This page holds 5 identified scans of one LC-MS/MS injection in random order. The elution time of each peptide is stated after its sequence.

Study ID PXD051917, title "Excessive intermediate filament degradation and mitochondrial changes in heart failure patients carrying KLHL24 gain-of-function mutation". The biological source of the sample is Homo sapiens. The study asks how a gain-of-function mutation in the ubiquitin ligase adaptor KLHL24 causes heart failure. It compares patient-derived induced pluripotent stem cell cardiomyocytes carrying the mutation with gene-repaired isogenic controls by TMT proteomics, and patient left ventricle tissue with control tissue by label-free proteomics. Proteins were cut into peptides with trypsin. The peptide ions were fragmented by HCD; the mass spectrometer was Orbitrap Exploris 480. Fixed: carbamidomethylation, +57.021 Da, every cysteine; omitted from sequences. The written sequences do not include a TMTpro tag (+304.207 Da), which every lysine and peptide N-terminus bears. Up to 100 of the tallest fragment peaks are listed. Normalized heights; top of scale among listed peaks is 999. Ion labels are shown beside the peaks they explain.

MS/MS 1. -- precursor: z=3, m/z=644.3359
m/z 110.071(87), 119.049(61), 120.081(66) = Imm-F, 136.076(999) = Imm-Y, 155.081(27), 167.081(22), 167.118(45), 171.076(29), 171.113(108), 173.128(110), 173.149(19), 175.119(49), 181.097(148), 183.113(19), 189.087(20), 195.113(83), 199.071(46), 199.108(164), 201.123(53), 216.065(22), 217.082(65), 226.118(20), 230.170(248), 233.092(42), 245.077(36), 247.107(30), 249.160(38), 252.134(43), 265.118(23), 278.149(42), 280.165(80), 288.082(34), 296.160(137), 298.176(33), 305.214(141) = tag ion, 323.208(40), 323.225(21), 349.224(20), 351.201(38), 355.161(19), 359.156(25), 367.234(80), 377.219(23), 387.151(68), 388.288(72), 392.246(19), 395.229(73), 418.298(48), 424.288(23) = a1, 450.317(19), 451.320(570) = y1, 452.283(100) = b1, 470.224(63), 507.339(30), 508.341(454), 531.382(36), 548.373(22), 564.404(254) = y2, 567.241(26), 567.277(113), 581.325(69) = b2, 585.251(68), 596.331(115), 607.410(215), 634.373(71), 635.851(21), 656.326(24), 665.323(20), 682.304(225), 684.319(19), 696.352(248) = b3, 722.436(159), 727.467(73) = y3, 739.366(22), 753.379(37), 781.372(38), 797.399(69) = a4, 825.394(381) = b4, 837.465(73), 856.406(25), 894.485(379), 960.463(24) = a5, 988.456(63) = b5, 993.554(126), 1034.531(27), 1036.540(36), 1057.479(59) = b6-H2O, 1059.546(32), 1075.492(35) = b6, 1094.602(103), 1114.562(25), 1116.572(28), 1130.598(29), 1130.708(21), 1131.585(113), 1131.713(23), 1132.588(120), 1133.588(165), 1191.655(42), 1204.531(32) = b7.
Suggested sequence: FEDEYSEYLK, 0.99
Elution time: 101.8 minutes

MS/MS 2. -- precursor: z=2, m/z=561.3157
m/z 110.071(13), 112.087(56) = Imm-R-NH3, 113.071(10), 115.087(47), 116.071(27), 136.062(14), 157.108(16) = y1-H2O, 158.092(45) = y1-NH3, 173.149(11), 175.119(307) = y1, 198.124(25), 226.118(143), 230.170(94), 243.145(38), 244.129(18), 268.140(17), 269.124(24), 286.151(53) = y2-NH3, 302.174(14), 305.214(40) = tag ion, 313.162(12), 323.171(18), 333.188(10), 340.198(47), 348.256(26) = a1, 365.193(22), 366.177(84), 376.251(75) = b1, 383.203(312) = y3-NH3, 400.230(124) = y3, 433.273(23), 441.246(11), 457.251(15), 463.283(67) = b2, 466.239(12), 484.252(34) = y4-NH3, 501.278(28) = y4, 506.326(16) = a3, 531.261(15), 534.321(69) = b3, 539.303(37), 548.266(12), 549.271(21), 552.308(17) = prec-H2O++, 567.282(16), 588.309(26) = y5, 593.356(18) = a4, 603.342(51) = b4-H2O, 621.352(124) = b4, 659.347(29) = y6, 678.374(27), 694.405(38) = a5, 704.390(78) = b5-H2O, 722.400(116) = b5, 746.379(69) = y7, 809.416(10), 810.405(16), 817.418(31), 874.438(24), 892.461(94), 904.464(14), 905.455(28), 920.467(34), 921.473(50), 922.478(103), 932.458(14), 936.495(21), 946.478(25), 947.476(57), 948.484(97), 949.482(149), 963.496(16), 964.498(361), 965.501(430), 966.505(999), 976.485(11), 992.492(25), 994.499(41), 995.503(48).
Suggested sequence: ASASTPQR, 0.99
Elution time: 36.2 minutes

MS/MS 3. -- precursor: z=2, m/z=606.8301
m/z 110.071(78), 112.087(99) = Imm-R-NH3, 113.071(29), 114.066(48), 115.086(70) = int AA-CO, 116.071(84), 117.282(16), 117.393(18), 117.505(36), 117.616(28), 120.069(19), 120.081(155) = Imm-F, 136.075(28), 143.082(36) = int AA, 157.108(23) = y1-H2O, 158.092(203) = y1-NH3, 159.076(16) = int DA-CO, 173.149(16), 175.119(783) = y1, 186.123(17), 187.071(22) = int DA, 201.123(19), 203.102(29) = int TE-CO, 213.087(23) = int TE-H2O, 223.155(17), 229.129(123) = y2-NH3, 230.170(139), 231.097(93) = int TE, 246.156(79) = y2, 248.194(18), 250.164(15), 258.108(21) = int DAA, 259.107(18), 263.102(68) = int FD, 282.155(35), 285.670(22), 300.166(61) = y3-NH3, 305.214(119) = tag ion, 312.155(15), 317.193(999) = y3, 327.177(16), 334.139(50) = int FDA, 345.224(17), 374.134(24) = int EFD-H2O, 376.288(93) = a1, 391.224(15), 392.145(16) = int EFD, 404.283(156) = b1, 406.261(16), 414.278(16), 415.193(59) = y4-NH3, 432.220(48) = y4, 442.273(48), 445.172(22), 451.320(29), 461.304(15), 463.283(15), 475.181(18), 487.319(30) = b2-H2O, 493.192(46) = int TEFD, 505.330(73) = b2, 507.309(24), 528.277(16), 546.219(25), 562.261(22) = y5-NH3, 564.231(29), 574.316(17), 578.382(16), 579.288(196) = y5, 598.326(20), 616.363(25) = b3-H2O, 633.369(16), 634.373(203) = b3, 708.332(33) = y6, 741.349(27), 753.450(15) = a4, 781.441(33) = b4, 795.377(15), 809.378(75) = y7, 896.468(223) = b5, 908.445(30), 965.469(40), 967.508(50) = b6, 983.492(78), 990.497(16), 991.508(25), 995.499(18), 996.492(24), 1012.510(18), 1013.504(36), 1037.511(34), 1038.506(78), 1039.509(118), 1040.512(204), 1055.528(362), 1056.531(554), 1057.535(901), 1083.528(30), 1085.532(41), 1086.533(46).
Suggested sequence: VTEFDAAR, 0.99
Elution time: 72.6 minutes

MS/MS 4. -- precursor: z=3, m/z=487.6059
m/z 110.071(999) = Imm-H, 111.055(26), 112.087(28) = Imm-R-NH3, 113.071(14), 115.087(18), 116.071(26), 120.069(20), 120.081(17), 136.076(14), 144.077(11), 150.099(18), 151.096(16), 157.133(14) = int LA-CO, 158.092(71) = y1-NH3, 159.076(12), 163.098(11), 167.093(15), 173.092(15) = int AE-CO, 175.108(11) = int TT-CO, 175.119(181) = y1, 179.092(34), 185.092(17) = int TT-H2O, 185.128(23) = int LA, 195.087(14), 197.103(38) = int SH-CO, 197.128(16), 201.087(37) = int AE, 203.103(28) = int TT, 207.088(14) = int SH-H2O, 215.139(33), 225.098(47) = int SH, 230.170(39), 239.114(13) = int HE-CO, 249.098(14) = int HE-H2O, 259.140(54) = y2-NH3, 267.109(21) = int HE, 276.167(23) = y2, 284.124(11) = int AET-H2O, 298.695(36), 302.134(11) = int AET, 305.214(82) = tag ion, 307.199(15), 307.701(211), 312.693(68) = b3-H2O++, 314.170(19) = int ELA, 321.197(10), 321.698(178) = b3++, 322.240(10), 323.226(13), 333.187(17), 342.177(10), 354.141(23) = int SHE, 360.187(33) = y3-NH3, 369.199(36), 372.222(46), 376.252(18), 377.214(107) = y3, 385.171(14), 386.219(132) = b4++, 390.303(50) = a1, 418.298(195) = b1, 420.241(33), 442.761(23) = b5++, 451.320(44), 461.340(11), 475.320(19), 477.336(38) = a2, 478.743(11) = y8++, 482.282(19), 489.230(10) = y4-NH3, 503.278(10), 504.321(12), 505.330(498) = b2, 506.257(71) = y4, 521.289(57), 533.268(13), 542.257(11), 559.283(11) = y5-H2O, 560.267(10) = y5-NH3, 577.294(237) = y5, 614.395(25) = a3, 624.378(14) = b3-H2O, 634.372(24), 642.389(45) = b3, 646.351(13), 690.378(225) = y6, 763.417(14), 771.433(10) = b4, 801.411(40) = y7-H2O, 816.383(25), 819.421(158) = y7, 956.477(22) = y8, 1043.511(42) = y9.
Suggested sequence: LSHELAETTR, 0.99
Probably co-isolated: DTLENTIGHR (3+), giving y3 369.199, y4 482.282, b2 521.289, b3 634.372, b4 763.417
Elution time: 64.5 minutes

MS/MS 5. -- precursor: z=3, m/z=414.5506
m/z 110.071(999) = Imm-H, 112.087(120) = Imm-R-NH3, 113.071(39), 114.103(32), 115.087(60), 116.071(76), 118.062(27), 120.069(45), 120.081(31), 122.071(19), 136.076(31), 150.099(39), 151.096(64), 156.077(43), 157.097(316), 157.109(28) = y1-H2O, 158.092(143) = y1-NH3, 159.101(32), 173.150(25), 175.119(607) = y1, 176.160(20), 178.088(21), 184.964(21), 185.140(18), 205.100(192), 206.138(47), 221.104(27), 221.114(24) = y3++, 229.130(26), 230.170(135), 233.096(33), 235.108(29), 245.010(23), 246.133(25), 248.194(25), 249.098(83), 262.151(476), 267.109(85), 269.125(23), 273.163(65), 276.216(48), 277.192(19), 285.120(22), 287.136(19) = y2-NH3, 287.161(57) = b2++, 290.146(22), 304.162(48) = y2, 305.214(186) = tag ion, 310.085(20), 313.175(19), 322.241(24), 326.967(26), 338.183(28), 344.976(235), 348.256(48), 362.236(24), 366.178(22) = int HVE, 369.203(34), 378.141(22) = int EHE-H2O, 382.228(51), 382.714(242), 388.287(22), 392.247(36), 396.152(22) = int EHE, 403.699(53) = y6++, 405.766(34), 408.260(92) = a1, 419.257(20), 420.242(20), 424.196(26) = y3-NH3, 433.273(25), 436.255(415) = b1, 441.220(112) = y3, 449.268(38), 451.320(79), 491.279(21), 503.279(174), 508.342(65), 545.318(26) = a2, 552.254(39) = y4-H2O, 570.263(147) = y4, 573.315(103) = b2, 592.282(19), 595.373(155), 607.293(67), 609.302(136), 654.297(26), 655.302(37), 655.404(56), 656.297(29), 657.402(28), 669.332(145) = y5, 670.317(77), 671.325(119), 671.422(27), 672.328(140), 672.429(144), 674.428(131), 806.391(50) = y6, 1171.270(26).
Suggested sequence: MHVEHER, 0.99
Elution time: 36.0 minutes